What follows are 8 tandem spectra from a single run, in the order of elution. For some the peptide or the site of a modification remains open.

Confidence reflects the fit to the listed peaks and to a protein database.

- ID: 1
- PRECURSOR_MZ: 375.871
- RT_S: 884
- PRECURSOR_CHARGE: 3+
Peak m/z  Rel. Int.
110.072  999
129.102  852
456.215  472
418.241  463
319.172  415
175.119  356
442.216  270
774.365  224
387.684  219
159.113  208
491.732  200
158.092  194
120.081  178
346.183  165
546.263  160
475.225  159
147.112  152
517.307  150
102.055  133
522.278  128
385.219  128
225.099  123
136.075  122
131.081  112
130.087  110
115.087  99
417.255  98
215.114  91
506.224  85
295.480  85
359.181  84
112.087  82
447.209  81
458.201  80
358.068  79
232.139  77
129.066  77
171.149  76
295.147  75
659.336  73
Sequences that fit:
- TKGTSSFGK[Carbamidomethyl]R (0.30)
Neutral mass: 1124.591 Da
Fragment ions: imm(R-NH3) 112.087, imm(F) 120.081, y1-NH3 158.092, y1 175.119, y3 417.255

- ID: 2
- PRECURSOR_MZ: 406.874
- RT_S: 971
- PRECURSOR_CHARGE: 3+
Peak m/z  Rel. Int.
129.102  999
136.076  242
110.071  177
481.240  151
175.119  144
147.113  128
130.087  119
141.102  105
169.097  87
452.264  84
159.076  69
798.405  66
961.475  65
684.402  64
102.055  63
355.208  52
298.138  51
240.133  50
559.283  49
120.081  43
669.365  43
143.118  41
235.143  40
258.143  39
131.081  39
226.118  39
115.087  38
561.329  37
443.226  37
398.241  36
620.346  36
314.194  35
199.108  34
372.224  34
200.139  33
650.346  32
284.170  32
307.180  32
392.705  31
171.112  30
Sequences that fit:
- TGVYEEK[Carbamidomethyl]HAK (0.40)
- TGVYEE[Carbamidomethyl]KHAK (0.35)
The fragments leave the site open.
Neutral mass: 1217.600 Da
Fragment ions, taking the likeliest candidate: imm(E) 102.055, imm(H) 110.071, y1-H2O 129.102, y1-NH3 130.087, a2 131.081, imm(Y) 136.076, y1 147.113, b2 159.076, y2-H2O 200.139, b3-H2O 240.133, b3 258.143, y3 355.208, y7²⁺ 481.240, y9²⁺ 559.283, y5 669.365, y6 798.405, y7 961.475

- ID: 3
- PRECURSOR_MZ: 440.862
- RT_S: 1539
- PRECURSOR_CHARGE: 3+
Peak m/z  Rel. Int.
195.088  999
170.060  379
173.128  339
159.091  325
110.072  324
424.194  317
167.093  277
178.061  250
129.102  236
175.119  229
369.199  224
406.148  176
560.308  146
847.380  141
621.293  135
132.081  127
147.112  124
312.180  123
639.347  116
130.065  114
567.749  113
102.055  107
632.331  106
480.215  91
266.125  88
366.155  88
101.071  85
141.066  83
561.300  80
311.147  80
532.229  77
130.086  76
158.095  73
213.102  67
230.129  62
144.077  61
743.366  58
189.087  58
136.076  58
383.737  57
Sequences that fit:
- WASEPEHDH[Carbamidomethyl]R (0.40)
- WASEPEH[Carbamidomethyl]DHR (0.25)
- WASEPEHD[Carbamidomethyl]HR (0.10)
The fragments leave the site open.
Neutral mass: 1319.564 Da
Fragment ions, taking the likeliest candidate: imm(E) 102.055, imm(H) 110.072, y1-NH3 158.095, imm(W) 159.091, y1 175.119, a2 230.129, y4²⁺ 311.147, y2 369.199, y6²⁺ 424.194, y8²⁺ 532.229, y9²⁺ 567.749, y6 847.380

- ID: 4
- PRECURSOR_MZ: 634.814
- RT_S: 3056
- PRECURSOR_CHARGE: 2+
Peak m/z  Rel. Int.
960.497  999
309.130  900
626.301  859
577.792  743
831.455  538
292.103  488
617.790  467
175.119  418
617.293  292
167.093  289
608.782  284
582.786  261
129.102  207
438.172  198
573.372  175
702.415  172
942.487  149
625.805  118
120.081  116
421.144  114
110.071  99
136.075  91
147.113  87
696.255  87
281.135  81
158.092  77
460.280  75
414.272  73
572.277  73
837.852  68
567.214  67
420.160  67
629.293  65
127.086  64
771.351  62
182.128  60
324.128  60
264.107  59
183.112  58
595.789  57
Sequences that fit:
- NH[Carbamidomethyl]EEEITALR (0.75)
Neutral mass: 1267.613 Da
Fragment ions: imm(H) 110.071, y1-NH3 158.092, y1 175.119, a2 281.135, b2-NH3 292.103, b2 309.130, internal H[Carbamidomethyl]E 324.128, b3-H2O 420.160, b3-NH3 421.144, b3 438.172, b4 567.214, y5 573.372, y9²⁺ 577.792, precursor-H2O²⁺ 625.805, precursor-NH3²⁺ 626.301, b5 696.255, y6 702.415, y7 831.455, y8-H2O 942.487, y8 960.497

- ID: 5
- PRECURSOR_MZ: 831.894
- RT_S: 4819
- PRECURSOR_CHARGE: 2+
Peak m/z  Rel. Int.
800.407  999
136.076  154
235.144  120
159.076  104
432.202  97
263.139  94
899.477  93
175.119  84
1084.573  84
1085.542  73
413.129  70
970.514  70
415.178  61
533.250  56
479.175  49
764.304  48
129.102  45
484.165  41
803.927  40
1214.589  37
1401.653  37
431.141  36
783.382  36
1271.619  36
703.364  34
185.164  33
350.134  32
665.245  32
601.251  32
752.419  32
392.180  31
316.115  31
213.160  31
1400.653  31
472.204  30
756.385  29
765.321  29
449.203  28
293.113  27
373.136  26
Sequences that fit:
- VYE[Carbamidomethyl]EDAVPGLTPC[Carbamidomethyl]R (0.50)
- VYEE[Carbamidomethyl]DAVPGLTPC[Carbamidomethyl]R (0.25)
The fragments leave the site open.
Neutral mass: 1661.773 Da
Fragment ions, taking the likeliest candidate: imm(Y) 136.076, y1 175.119, a2 235.144, b2 263.139, internal E[Carbamidomethyl]E 316.115, internal YE[Carbamidomethyl] 350.134, internal E[Carbamidomethyl]ED-H2O 413.129, y3-NH3 415.178, internal E[Carbamidomethyl]ED 431.141, y3 432.202, b3 449.203, internal YE[Carbamidomethyl]E 479.175, y4 533.250, b6 764.304, y7-NH3 783.382, y7 800.407, y8 899.477, y9 970.514, y10 1085.542, y11 1214.589, y12 1400.653, y12+i 1401.653

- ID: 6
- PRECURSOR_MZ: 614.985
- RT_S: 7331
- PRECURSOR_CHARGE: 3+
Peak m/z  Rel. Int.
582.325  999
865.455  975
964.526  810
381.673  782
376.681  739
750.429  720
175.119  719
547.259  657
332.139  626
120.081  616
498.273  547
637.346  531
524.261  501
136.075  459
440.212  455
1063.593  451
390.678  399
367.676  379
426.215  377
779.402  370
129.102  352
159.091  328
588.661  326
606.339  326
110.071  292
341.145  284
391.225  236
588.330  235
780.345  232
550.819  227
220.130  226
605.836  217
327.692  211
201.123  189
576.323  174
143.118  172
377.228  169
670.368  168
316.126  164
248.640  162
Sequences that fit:
- RRGS[Phospho]GSVVVDLLYWR (0.95)
Share of listed intensity explained: 66% | Protein: Isoform B of Reticulon-4 (Rtn4, Q99P72-5) | Taxon: Mus musculus | Neutral mass: 1841.933 Da
Fragment ions: imm(Y) 136.075, imm(W) 159.091, y1 175.119, b4-H3PO4²⁺ 220.130, b5-H3PO4²⁺ 248.640, b6-H2O²⁺ 332.139, b6²⁺ 341.145, b7-H2O²⁺ 381.673, b7²⁺ 390.678, b8-H3PO4²⁺ 391.225, b8²⁺ 440.212, b10-H3PO4²⁺ 498.273, y3 524.261, b10²⁺ 547.259, precursor-H3PO4³⁺ 582.325, y4 637.346, y5 750.429, b7 780.345, y6 865.455, y7 964.526, y8 1063.593

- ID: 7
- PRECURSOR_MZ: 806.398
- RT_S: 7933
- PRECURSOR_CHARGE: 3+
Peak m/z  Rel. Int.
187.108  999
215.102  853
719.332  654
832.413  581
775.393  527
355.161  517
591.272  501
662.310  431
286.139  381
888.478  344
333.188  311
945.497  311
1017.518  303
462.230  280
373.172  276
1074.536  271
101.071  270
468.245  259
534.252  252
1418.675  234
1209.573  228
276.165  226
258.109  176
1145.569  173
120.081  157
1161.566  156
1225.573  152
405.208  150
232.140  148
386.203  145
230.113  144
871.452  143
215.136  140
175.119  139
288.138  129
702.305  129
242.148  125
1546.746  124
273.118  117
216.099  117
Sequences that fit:
- DVASLGSQLQDTQELLQEE[Carbamidomethyl]TR (0.30)
- DVASLGSQLQDTQELLQE[Carbamidomethyl]ETR (0.25)
- DVASLGSQLQD[Carbamidomethyl]TQELLQEETR (0.10)
The fragments leave the site open.
Neutral mass: 2416.172 Da
Fragment ions, taking the likeliest candidate: imm(Q) 101.071, y1 175.119, a2 187.108, b2 215.102, internal SQ 216.099, internal TQ 230.113, internal QL 242.148, internal QE 258.109, internal GSQ 273.118, y2 276.165, b3 286.139, b4-H2O 355.161, b4 373.172, internal LGSQ 386.203, y3 462.230, b5-H2O 468.245, y4 591.272, y5-NH3 702.305, y5 719.332, y6 832.413, b9 871.452, y7 945.497, y8 1074.536, y11 1418.675, y12 1546.746

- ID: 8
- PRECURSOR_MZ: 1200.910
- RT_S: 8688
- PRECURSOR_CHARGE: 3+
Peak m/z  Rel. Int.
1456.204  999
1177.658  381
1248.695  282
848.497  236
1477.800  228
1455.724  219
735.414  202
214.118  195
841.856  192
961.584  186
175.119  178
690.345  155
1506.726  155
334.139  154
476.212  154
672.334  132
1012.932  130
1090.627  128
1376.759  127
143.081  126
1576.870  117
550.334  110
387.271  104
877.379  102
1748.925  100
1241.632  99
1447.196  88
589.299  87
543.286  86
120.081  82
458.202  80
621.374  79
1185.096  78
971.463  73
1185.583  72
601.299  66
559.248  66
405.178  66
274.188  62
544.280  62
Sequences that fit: none found
Neutral mass: 3599.708 Da

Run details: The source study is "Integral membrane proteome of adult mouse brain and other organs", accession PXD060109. This sample is of Mus musculus origin. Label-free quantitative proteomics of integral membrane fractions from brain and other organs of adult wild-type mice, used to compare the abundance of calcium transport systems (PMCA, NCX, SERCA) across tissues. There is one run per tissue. Digestion of the proteins employed trypsin.